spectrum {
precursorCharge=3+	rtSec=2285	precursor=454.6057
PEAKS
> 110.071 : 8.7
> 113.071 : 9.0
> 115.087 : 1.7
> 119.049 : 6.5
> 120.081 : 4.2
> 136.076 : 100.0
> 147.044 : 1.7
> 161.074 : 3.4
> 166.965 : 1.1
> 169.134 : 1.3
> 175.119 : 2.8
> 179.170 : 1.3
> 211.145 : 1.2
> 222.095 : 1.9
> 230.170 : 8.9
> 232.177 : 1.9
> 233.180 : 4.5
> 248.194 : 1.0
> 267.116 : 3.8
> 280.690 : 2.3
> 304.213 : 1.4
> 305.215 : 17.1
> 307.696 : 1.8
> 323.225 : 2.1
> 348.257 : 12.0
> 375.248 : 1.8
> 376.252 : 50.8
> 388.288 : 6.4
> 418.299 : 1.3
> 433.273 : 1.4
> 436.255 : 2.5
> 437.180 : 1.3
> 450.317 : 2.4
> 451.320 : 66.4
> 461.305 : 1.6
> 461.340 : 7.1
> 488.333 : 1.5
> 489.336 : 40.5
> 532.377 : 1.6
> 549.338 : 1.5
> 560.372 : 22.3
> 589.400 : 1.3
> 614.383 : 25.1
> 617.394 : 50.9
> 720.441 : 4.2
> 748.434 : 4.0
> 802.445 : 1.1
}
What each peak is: 451.320 [y1] | 614.383 [y2] | 307.696 [y2^2] | 802.445 [y4] | 376.252 [b1] | 489.336 [b2] | 560.372 [b3] | 617.394 [b4] | 748.434 [b5] | 348.257 [a1] | 461.340 [a2] | 532.377 [a3] | 589.400 [a4] | 720.441 [a5] | 136.076 [immonium Y] | 305.215 [whole tag]
First choice: (tmtpro)-AIAGMYK(tmtpro) (0.98)
Modifications: a TMTpro tag on the N-terminus and a TMTpro tag on K7
Chemical formula: C50[13C]14H106N10[15N]4O15S
Monoisotopic mass: 1360.8034 Da
Error: -6.0 ppm
Intensity explained: 81%
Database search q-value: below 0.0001
Observed mass: 1360.795 Da
Stretches of unproven order: none

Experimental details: Organism: Homo sapiens. Experimental condition: strain: LNCaP; material: nuclear lysate. Digestion enzyme: trypsin. Instrument: Orbitrap Exploris 480, HCD.